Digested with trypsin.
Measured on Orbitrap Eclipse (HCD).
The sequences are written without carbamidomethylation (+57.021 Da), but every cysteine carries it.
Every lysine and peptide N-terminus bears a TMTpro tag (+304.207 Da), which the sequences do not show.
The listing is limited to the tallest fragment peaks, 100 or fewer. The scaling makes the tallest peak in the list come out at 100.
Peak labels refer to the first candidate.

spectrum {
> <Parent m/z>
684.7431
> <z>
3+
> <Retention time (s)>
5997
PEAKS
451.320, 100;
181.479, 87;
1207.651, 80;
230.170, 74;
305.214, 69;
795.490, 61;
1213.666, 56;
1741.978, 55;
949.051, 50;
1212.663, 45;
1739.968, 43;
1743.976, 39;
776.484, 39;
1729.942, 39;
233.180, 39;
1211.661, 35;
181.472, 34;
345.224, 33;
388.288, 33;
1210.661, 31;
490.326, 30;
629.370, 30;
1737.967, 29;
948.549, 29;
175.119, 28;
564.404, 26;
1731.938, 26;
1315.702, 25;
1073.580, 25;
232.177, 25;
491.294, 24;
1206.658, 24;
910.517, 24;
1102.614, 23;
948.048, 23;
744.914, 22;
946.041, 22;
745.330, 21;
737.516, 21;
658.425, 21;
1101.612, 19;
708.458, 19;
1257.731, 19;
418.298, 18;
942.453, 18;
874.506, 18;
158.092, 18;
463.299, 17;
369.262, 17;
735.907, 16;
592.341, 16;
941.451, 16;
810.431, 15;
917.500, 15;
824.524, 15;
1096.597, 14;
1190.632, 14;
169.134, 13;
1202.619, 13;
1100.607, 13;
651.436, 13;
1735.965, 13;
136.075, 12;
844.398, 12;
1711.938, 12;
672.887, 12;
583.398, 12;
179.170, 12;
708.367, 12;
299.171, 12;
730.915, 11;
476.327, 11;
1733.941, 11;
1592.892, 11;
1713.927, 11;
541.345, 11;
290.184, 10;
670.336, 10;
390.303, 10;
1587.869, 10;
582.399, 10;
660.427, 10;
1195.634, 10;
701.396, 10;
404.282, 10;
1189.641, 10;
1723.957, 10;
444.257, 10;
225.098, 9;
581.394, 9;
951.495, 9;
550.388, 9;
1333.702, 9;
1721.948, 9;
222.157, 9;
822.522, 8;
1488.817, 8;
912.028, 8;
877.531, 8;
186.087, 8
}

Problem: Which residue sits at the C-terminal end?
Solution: Lysine, written K.

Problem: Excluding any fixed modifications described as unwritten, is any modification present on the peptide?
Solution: No.

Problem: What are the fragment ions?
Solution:
- 451.320: y1
- 305.214: intact tag
- 795.490: y5
- 490.326: b3^2
- 629.370: b5^2
- 564.404: y2
- 1315.702: y9
- 1073.580: y7
- 910.517: y6
- 744.914: b8^2
- 737.516: b1
- 708.458: y4
- 1257.731: b5
- 369.262: b1^2
- 735.907: b8-H2O^2
- 1202.619: y8
- 651.436: y3
- 136.075: imm Y
- 672.887: b6^2
- 701.396: b7^2
- 1488.817: b8

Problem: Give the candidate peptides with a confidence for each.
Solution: {"KLEYDSGSLK": "near certain, 99%"}

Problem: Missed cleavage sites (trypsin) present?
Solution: Yes, 1: after K1.

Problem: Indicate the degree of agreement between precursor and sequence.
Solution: The deviation from the calculated m/z of 684.7434 is -0.5 ppm.

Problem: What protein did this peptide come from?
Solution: Neuron navigator 1 (NAV1, Q8NEY1, Homo sapiens), residues 483 to 492 (other genes whose proteins hold it: 1).